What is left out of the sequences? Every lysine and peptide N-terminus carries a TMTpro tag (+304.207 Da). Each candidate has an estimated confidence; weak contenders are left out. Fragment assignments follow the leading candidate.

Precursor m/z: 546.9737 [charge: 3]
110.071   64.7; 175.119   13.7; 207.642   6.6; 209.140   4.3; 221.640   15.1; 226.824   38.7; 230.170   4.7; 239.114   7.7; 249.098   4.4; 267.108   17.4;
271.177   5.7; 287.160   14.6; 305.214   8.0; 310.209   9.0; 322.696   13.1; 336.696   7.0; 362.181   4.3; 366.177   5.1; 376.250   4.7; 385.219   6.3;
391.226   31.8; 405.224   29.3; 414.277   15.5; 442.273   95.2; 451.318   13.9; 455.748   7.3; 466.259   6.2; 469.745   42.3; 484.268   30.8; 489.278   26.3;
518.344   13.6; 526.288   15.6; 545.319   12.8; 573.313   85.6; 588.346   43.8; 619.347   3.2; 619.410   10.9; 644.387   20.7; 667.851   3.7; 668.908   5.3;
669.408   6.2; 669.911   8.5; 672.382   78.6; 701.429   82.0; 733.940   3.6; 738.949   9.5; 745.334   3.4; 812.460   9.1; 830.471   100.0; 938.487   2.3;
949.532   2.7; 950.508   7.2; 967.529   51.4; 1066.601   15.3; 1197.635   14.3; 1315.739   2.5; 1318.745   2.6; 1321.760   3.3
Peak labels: imm(H) at 110.071; y(1) at 175.119; b(1)++ at 221.640; internal-HE-CO at 239.114; internal-HE-H2O at 249.098; internal-HE at 267.108; y(2)-NH3 at 271.177; b(2)++ at 287.160; whole tag at 305.214; b(3)++ at 336.696; internal-VHE at 366.177; y(3)-NH3 at 385.219; b(4)++ at 405.224; a(1) at 414.277; b(1) at 442.273; b(5)++ at 469.745; y(8)++ at 484.268; y(4) at 489.278; b(6)++ at 526.288; a(2) at 545.319; b(2) at 573.313; y(5) at 588.346; a(3) at 644.387; b(9)-NH3++ at 667.851; b(3) at 672.382; y(6) at 701.429; y(7)-H2O at 812.460; y(7) at 830.471; b(5) at 938.487; y(8)-NH3 at 950.508; y(8) at 967.529; y(9) at 1066.601; y(10) at 1197.635
Putative IDs:
1. HMVHELVSNLR 99%
Modified residues: only the fixed ones; Bond coverage: 8 of 10; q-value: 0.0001; Precursor neutral mass: 1637.899 Da; Stretches of unproven order: S8-L10

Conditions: The peptides come from proteins digested with trypsin. The spectra were recorded on Orbitrap Fusion Lumos.